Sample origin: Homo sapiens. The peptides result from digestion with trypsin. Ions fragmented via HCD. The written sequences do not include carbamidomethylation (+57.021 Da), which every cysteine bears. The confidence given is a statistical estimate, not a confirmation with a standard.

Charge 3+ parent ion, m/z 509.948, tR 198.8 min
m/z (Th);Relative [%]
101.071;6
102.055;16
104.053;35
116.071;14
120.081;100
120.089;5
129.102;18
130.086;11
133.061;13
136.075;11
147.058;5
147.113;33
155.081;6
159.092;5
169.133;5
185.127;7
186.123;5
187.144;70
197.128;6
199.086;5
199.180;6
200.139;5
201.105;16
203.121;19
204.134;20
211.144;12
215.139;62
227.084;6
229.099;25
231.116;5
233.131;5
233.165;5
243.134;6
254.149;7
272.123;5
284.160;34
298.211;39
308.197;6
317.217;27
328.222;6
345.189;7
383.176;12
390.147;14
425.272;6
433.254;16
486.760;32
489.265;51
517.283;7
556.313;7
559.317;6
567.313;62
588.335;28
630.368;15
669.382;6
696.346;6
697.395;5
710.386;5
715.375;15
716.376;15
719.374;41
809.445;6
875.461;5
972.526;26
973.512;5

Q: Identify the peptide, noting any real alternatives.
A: TLLPMPGVMVGDIGK (0.99)

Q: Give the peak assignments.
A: 147.113 = y1, 204.134 = y2, 317.217 = y3, 489.265 = y5, 588.335 = y6, 719.374 = y7, 875.461 = y9, 972.526 = y10, 486.760 = y10^2, 215.139 = b2, 328.222 = b3, 425.272 = b4, 556.313 = b5, 710.386 = b7, 809.445 = b8, 129.102 = y1-18, 130.086 = y1-17, 186.123 = y2-18, 197.128 = b2-18, 187.144 = a2, 155.081 = int. PG, 201.105 = int. PM-28, 203.121 = int. VM-28, 211.144 = int. LP, 229.099 = int. PM, 231.116 = int. VM, 254.149 = int. PGV, 272.123 = int. VGD, 383.176 = int. PMPG, 104.053 = M immonium

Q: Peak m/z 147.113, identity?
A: It is y1 at m/z 147.113: the last residue (K), charge 1+.

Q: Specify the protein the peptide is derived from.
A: Peroxisomal acyl-coenzyme A oxidase 3 (ACOX3, O15254), residues 235 to 249.

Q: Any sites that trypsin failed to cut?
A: No missed sites.

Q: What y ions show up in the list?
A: y1, y2, y3, y5, y6, y7, y9 and y10.